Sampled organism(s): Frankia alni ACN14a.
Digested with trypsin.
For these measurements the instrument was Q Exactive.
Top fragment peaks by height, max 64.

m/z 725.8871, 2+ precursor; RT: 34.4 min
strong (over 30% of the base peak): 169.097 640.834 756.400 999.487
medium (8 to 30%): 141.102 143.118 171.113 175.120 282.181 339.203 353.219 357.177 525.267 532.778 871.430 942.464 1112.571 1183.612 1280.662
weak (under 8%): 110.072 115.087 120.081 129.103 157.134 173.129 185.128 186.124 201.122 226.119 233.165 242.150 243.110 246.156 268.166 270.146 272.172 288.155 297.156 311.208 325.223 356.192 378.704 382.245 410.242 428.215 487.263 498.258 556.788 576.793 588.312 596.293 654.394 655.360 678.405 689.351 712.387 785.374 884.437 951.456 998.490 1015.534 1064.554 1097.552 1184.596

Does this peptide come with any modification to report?
None.

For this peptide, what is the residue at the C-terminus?
Arginine, R.

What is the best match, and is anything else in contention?
AVPALGADPATSGAPR 0.99

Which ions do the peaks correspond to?
175.120 = y1; 272.172 = y2; 487.263 = y5; 588.312 = y6; 756.400 = y8; 378.704 = y8^2+; 871.430 = y9; 942.464 = y10; 999.487 = y11; 1112.571 = y12; 556.788 = y12^2+; 1183.612 = y13; 1280.662 = y14; 640.834 = y14^2+; 171.113 = b2; 268.166 = b3; 339.203 = b4; 143.118 = a2; 311.208 = a4; 141.102 = internal-PA-CO; 157.134 = internal-AL-CO; 169.097 = internal-PA; 185.128 = internal-AL; 226.119 = internal-GAP; 242.150 = internal-ALG; 270.146 = internal-PAT; 282.181 = internal-PAL; 357.177 = internal-LGAD; 410.242 = internal-PALGA; 525.267 = internal-PALGAD

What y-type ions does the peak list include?
y1, y2, y5, y6, y8, y9, y10, y11, y12, y13 and y14.